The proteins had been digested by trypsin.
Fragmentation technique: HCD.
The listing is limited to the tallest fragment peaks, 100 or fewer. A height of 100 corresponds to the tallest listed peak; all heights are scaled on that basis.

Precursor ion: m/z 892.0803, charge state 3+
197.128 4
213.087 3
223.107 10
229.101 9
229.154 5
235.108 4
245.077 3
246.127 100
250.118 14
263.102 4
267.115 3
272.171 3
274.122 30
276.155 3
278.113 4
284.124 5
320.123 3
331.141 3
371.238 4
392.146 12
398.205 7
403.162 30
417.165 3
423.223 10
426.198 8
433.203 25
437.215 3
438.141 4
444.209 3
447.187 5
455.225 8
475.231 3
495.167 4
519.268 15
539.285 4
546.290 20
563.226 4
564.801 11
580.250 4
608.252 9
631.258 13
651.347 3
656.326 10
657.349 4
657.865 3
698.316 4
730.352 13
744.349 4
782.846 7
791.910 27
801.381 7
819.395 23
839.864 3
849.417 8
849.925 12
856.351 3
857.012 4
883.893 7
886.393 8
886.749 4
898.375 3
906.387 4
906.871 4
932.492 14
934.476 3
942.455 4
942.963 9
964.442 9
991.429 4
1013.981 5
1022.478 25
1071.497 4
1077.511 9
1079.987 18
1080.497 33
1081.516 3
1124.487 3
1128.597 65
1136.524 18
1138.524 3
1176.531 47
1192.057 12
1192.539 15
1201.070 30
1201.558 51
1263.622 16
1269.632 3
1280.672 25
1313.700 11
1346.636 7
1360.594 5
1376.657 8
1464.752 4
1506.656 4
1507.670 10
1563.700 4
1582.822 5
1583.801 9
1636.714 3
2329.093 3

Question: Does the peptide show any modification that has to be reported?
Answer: Yes, as follows: carbamidomethylation on C1 and carbamidomethylation on C6.

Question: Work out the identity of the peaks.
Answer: 519.268 (y4); 656.326 (y5 +H); 819.395 (y6 +Y); 932.492 (y7 +I); 1128.597 (y9 +PV); 564.801 (y9^2); 1313.700 (y11 +GK); 657.349 (y11^2); 1582.822 (y14 +GPD); 791.910 (y14^2); 849.417 (y15^2 +D); 942.455 (y16^2 +W); 1022.478 (y17^2 +C(cam)); 1079.987 (y18^2 +D); 1136.524 (y19^2 +L); 1201.070 (y20^2 +E); 274.122 (b2 +C(cam)I); 403.162 (b3 +E); 801.381 (y6-18); 1013.981 (y17-17^2); 1071.497 (y18-17^2); 1192.057 (y20-18^2); 1192.539 (y20-17^2); 246.127 (a2); 886.393 (p-17^3); 197.128 (internal PV); 213.087 (internal PD); 398.205 (internal PDGK); 849.925 (y15^2 M+1); 942.963 (y16^2 M+1); 1080.497 (y18^2 M+1)

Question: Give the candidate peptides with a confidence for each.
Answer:
1. C(cam)IELDC(cam)WDGPDGKPVIYHGWTR (prob. 99%)